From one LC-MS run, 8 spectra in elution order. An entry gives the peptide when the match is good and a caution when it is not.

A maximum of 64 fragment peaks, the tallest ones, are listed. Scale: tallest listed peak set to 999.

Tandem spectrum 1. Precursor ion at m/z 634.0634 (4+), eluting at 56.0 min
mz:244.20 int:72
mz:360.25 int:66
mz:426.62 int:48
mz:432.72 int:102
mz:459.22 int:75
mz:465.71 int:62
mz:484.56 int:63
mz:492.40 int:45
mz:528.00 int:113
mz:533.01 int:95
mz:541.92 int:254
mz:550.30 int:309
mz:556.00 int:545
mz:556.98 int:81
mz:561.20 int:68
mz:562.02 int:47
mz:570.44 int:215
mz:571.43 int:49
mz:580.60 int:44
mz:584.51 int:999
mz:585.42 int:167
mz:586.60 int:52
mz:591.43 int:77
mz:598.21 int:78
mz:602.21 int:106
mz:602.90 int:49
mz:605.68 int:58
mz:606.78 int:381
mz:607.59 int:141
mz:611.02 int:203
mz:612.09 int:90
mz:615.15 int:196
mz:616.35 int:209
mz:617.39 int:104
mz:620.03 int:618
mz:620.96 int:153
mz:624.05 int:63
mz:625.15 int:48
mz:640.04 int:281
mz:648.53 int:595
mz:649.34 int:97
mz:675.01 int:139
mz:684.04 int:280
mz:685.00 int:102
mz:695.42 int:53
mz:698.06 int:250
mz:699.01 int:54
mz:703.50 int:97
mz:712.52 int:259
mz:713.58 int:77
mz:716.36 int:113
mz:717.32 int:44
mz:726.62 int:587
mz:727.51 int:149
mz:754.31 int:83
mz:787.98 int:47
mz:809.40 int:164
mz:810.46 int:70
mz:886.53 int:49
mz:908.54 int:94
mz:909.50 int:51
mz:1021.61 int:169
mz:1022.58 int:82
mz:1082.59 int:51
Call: GDTGAKGEP[Oxidation]GPVGVQGPP[Oxidation]GPAGEEGKR (prob. 55%); or GDTGAKGEP[Oxidation]GPVGVQGPPGP[Oxidation]AGEEGKR (prob. 10%)
Localization is not certain.
Neutral mass: 2532.224 Da
Ions assigned under the best match:
  584.51 y12 2+
  620.03 b14 2+
  648.53 y13 2+
  726.62 y15 2+
  556.00 y11 2+
  606.78 y19 3+
  550.30 y17 3+
  684.04 b15 2+
  712.52 b16 2+
  541.92 b12 2+
  698.06 y14 2+
  570.44 b13 2+
  611.02 b14-H2O 2+
  716.36 b8
  432.72 y13 3+
  703.50 b16-H2O 2+
  754.31 y24 3+
  360.25 y3
  1082.59 b12
  886.53 b10
  492.40 b11 2+
  717.32 b8 13C

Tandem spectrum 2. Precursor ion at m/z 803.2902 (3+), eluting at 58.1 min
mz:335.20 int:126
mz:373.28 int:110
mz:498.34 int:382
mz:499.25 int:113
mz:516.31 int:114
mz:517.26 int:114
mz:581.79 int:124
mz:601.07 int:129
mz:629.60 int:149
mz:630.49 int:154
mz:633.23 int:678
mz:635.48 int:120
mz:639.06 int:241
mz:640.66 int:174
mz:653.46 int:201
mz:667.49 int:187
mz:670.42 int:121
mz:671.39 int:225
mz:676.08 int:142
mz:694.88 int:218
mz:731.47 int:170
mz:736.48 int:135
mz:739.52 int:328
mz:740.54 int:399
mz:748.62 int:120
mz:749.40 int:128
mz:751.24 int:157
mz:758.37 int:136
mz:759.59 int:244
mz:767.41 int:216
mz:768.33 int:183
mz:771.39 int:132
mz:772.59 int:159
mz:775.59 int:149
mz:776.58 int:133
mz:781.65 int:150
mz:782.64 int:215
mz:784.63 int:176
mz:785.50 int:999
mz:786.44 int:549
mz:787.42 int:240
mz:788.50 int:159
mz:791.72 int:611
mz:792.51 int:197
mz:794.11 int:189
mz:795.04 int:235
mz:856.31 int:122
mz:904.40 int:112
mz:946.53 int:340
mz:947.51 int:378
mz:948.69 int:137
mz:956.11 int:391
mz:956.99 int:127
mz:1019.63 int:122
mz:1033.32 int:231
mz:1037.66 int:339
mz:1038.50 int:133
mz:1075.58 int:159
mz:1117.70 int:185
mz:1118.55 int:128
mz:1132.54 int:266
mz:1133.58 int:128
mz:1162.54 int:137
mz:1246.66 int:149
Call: HC[Carbamidomethyl]E[Methyl]C[Carbamidomethyl]STDEVNSEDM[Oxidation]DAYC[Carbamidomethyl]R (prob. 55%); or HC[Carbamidomethyl]EC[Carbamidomethyl]STD[Methyl]EVNSEDM[Oxidation]DAYC[Carbamidomethyl]R (prob. 25%)
Localization is not certain.
From protein: Integrin beta-1 (ITGB1, P05556) | Position in protein: 499-517 | Neutral mass: 2406.849 Da
Ions assigned under the best match:
  956.11 b16 2+
  498.34 y3
  946.53 y7
  1037.66 b17 2+
  1132.54 b9
  639.06 y10 2+
  1033.32 b8
  667.49 b11 2+
  1117.70 b18 2+
  1075.58 y8
  1246.66 b10
  1162.54 y9
  771.39 b6-H2O
  1133.58 b9 13C
  335.20 y2
  581.79 y9 2+
  499.25 y3 13C
  904.40 b7 or y15 2+

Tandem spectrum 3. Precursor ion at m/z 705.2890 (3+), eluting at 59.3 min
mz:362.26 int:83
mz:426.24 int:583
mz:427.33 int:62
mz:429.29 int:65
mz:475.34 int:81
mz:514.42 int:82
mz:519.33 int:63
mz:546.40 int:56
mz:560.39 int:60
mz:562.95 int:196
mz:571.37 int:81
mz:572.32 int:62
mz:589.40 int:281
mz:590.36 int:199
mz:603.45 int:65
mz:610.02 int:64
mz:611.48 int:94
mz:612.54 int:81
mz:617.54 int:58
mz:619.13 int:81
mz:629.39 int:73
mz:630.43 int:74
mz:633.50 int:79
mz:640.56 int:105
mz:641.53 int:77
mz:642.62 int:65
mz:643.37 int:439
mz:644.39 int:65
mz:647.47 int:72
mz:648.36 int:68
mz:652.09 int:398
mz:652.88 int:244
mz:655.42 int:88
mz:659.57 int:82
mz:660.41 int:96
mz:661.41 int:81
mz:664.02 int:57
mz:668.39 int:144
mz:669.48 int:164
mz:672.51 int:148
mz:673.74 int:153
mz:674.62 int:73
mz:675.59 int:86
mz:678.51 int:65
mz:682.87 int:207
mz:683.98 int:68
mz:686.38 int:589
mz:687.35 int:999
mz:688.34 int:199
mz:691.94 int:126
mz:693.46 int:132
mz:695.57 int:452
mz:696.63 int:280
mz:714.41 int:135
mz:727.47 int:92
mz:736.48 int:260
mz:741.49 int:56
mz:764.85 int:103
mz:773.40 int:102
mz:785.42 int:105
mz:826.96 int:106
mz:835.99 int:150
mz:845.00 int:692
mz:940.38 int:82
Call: C[Propionamide]SC[Carbamidomethyl]SSSSGLTC[Carbamidomethyl]QAAGC[Carbamidomethyl]PPGR (prob. 35%)
Neutral mass: 2112.845 Da
Ions assigned:
  845.00 b16 2+
  426.24 y4
  643.37 y6
  736.48 b14 2+
  835.99 b16-H2O 2+
  714.41 y7
  691.94 b13-H2O 2+
  785.42 y8
  764.85 b15 2+
  727.47 b14-H2O 2+
  940.38 b9
  427.33 y4 13C

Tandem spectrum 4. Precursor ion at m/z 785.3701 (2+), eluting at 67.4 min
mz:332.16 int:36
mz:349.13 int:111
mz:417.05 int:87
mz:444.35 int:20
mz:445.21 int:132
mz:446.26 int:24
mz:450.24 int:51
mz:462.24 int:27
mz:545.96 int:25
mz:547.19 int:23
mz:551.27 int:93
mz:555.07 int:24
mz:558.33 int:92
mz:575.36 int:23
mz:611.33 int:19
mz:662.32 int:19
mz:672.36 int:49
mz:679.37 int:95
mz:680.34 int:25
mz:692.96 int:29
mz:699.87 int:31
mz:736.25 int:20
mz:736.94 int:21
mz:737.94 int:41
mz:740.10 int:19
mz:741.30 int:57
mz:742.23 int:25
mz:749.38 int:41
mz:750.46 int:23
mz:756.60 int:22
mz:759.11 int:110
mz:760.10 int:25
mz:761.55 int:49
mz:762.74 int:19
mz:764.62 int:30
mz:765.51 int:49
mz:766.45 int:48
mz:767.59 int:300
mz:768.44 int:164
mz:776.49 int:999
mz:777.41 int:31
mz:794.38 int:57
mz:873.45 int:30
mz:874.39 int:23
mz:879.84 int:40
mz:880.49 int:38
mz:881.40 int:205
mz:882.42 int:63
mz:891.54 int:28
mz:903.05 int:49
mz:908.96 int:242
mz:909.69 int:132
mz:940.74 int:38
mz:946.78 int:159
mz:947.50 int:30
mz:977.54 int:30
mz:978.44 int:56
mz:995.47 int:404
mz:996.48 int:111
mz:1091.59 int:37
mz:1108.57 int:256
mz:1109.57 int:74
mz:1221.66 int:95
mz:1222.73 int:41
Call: QGYILNSDQTTC[Propionamide]R (prob. 70%)
Neutral mass: 1568.726 Da
Ions assigned:
  776.49 prec-H2O 2+
  995.47 y8
  1108.57 y9
  881.40 y7
  445.21 b4-NH3
  996.48 y8 13C
  349.13 y2 or b3
  1221.66 y10
  679.37 y5
  551.27 y4
  558.33 b5-NH3
  1109.57 y9 13C
  882.42 y7 13C
  794.38 y6
  978.44 y8-NH3
  450.24 y3
  672.36 b6-NH3
  1222.73 y10 13C
  1091.59 y9-NH3
  873.45 b8-H2O
  977.54 y8-H2O
  692.96 y11 2+
  891.54 b8
  462.24 b4
  680.34 y5 13C
  446.26 b4-NH3 13C
  575.36 b5
  444.35 b4-H2O
  662.32 y5-NH3

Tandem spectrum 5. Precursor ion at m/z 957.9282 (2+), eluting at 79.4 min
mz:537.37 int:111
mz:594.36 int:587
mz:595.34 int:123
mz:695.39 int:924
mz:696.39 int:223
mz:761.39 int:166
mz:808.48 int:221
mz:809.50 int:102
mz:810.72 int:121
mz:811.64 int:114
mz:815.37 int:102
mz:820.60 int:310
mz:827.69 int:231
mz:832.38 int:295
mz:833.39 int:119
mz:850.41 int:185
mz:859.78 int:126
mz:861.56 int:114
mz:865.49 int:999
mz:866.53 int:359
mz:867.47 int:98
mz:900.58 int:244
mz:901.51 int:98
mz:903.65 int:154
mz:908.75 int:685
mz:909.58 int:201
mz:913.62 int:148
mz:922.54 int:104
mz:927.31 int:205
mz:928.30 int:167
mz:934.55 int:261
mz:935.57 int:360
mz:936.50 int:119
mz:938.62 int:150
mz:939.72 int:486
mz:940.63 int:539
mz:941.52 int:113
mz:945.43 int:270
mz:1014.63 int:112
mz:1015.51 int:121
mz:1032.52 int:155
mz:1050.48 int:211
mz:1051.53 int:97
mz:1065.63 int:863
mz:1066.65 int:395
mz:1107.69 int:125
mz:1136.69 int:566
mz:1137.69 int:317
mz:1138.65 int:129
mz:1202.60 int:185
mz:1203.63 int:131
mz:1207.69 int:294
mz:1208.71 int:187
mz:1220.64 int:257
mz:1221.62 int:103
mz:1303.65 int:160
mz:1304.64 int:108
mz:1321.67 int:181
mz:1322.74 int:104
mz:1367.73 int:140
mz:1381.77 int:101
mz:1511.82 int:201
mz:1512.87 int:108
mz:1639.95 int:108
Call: TC[Propionamide]QGSC[Carbamidomethyl]AALSGLTGC[Carbamidomethyl]TTR (prob. 75%)
Neutral mass: 1913.842 Da
Ions assigned:
  865.49 y8
  695.39 y6
  1065.63 y10
  594.36 y5
  1136.69 y11
  1066.65 y10 13C
  866.53 y8 13C
  1137.69 y11 13C
  820.60 y16 2+
  832.38 b8-H2O
  1207.69 y12
  945.43 b9-H2O
  934.55 y9-H2O
  1220.64 b12
  696.39 y6 13C
  808.48 y7
  1050.48 b10
  1511.82 y15
  1208.71 y12 13C
  850.41 b8
  1202.60 b12-H2O
  1321.67 b13
  761.39 b7-H2O
  1303.65 b13-H2O
  1032.52 b10-H2O
  1367.73 y13
  595.34 y5 13C
  537.37 y4
  1512.87 y15 13C
  1322.74 b13 13C
  1221.62 b12 13C
  809.50 y7 13C
  1051.53 b10 13C

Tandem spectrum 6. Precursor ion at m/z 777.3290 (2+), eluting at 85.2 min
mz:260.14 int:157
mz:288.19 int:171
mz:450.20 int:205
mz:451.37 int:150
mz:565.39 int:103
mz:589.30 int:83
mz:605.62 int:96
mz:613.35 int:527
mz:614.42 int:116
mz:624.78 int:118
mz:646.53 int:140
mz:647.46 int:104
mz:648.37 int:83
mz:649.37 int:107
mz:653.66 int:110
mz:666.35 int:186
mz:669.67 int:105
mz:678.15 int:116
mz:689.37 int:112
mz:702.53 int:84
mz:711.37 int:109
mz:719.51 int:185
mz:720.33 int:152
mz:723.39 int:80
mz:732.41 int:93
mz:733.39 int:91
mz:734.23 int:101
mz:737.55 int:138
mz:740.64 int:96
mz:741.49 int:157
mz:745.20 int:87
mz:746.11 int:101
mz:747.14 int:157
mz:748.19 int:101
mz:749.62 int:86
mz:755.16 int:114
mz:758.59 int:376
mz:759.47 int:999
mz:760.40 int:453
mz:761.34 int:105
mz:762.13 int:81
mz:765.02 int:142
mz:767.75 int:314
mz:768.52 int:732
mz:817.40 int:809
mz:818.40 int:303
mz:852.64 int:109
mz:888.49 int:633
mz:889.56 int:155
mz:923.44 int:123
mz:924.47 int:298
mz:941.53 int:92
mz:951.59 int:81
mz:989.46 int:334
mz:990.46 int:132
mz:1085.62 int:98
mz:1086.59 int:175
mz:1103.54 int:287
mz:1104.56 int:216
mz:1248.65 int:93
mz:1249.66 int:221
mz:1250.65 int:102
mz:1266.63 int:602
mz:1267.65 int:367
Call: C[Propionamide]IYNTAGFYC[Carbamidomethyl]DR (prob. 75%)
Neutral mass: 1552.643 Da
Ions assigned:
  817.40 y6
  768.52 prec-H2O 2+
  888.49 y7
  1266.63 y10
  613.35 y4
  760.40 y5
  1267.65 y10 13C
  989.46 y8
  818.40 y6 13C
  924.47 b8-NH3
  1103.54 y9
  450.20 y3
  666.35 b5
  1086.59 b9-H2O
  288.19 b2
  260.14 a2
  889.56 y7 13C
  990.46 y8 13C
  923.44 b8-H2O
  614.42 y4 13C
  649.37 b5-NH3
  761.34 y5 13C
  565.39 b4
  941.53 b8

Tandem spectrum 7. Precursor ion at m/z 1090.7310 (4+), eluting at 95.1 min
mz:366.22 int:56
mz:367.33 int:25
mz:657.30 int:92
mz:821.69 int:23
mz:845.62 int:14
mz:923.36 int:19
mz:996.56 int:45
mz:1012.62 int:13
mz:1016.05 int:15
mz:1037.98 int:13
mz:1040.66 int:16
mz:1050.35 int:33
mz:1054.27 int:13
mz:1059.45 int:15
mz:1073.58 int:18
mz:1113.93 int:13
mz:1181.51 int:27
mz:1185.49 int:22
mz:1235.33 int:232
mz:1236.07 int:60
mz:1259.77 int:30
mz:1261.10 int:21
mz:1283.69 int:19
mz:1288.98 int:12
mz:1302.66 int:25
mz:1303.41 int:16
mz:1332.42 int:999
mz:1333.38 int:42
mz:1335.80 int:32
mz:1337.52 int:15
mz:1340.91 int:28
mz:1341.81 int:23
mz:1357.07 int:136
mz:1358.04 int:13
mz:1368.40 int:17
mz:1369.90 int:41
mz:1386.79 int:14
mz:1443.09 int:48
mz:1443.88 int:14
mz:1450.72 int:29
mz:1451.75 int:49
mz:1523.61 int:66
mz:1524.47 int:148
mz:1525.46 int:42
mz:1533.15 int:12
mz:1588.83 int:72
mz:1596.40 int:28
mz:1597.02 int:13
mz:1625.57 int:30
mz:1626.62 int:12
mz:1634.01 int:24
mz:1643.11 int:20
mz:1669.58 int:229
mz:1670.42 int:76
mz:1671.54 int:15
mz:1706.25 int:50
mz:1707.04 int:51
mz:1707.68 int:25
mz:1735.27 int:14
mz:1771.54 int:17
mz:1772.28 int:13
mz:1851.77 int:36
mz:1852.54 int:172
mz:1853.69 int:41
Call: unassigned
Neutral mass: 4358.895 Da

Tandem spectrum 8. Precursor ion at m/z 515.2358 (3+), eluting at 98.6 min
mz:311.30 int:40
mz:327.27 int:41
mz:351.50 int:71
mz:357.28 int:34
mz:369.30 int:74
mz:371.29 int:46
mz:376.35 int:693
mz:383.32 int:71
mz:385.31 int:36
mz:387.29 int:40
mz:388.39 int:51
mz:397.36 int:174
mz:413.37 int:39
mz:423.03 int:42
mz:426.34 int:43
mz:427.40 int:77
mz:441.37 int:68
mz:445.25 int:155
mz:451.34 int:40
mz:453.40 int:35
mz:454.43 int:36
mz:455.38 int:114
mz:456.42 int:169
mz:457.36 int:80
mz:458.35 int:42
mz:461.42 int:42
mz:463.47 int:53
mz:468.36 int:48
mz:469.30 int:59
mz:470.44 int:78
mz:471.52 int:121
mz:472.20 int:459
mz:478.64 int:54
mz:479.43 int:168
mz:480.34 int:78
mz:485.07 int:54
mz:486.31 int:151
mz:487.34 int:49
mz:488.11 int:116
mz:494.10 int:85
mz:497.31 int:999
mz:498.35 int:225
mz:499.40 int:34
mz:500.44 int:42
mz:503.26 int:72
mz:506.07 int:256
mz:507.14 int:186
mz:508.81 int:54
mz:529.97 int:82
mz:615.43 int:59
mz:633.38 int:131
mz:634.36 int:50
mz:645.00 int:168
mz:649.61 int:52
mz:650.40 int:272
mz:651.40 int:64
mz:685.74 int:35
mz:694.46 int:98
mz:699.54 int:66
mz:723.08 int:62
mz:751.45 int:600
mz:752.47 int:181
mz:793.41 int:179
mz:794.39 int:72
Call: VGVN[Deamidated]DFC[Carbamidomethyl]PM[Oxidation]GFGVK (prob. 85%); or VGVN[Deamidated]DFC[Carbamidomethyl]P[Oxidation]MGFGVK (prob. 10%)
Localization is not certain.
Calculated monoisotopic mass: 1542.6847 Da | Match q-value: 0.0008 | From protein: Biglycan (BGN, P21810) | Position in protein: 315-328 | Neutral mass: 1542.686 Da
Ions assigned under the best match:
  376.35 y7 2+
  751.45 y7
  752.47 y7 13C
  793.41 b7
  397.36 b7 2+
  456.42 y8 2+
  645.00 y11 2+
  486.31 b5
  633.38 b6
  694.46 y12 2+
  529.97 y9 2+
  794.39 b7 13C
  469.30 b5-NH3
  634.36 b6 13C
  487.34 b5 13C
  371.29 b4

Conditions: The sample was sourced from Homo sapiens. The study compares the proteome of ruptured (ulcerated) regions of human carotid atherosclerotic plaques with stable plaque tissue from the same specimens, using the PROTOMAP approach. Experimental condition: material: carotid atherosclerotic plaque tissue; clinical group: carotid atherosclerosis; method: SDS-PAGE in-gel tryptic digest, label-free LC-MS/MS; fraction: gel band 4. Digestion was done with trypsin. Fragmentation method: CID. Low-resolution MS/MS; allow 0.5 m/z on fragment masses.